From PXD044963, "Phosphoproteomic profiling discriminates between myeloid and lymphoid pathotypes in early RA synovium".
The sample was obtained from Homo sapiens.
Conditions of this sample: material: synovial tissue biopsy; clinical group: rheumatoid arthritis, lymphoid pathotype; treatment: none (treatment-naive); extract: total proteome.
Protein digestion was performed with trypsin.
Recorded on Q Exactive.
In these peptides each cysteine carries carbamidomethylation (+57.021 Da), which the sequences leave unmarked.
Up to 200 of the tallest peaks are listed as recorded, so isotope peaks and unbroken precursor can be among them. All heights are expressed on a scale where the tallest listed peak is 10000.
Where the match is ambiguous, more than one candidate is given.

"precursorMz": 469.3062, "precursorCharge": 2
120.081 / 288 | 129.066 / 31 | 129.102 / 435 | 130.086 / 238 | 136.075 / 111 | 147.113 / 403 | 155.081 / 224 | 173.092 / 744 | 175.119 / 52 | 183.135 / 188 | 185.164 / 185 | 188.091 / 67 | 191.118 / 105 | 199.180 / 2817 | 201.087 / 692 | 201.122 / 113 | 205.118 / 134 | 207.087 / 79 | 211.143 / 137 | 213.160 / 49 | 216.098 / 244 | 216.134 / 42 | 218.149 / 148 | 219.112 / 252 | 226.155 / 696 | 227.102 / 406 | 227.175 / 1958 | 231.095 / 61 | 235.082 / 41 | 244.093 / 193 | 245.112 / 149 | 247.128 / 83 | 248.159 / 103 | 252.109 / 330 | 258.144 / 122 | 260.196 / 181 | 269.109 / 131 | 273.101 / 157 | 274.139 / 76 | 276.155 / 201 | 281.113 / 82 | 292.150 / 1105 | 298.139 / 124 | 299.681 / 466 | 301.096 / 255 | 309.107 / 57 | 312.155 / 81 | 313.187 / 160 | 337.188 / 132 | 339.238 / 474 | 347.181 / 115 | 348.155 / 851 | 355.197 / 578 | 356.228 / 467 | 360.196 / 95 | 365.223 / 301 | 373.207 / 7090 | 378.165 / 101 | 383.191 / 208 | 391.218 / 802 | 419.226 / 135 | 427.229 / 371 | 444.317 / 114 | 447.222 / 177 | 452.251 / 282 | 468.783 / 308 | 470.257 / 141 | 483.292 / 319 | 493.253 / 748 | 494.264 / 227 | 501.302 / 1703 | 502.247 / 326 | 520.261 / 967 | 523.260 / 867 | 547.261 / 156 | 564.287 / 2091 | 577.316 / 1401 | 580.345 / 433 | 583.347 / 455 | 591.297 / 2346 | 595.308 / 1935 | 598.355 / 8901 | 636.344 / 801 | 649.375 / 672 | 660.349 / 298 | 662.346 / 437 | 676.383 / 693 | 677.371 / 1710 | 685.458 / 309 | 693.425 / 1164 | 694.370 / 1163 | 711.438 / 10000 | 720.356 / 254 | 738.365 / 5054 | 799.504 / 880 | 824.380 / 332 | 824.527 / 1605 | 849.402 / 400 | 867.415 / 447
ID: LILPKPEK, secure
PTMs: none | Calculated monoisotopic mass: 936.6008 Da | Error: -3.1 ppm | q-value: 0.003 | Protein match: Antithrombin-III (SERPINC1, P01008) | Location: 315-322 | Taxon: Homo sapiens | Observed mass: 936.598 Da | Peptide ends: one end was not made by the enzyme
Annotation: 711.438 = y6; 598.355 = y5; 373.207 = y3; 199.180 = a2; 227.175 = b2; 501.302 = y4; 824.527 = y7; 693.425 = y6-H2O; 226.155 = int(PK); 355.197 = y3-H2O; 339.238 = int(LPK); 299.681 = y5(2+); 129.102 = y1-H2O; 580.345 = y5-H2O; 227.102 = int(PE); 147.113 = y1; 483.292 = y4-H2O; 452.251 = int(PKPE); 130.086 = y1-NH3; 276.155 = y2; 211.143 = int(LP); 258.144 = y2-H2O